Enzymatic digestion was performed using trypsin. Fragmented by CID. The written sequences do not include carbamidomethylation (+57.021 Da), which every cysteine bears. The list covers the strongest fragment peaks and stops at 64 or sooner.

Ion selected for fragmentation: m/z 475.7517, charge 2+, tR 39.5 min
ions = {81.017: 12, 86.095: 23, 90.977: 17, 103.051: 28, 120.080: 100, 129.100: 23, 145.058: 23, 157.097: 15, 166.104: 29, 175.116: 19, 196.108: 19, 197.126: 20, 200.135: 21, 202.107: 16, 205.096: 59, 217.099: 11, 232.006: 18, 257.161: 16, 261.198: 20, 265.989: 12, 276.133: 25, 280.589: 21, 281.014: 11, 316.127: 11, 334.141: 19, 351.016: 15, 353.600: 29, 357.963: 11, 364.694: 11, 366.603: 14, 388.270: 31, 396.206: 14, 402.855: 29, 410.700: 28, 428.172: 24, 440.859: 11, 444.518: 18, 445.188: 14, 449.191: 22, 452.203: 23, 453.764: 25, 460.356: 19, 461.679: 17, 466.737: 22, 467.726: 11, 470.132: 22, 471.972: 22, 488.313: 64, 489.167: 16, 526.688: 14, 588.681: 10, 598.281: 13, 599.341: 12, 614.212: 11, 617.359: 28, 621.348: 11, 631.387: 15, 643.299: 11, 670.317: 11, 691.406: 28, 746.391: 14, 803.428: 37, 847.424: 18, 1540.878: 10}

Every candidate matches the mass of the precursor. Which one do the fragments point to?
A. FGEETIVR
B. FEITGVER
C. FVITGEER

It's A: FGEETIVR.

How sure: very high
Fragment assignments:
- 86.095: L/I immonium
- 120.080: F immonium
- 175.116: y1
- 205.096: b2
- 257.161: y2-NH3
- 316.127: b3-H2O
- 334.141: b3
- 364.694: y6-H2O++
- 466.737: prec-H2O++
- 488.313: y4
- 599.341: y5-H2O
- 617.359: y5
- 746.391: y6
- 803.428: y7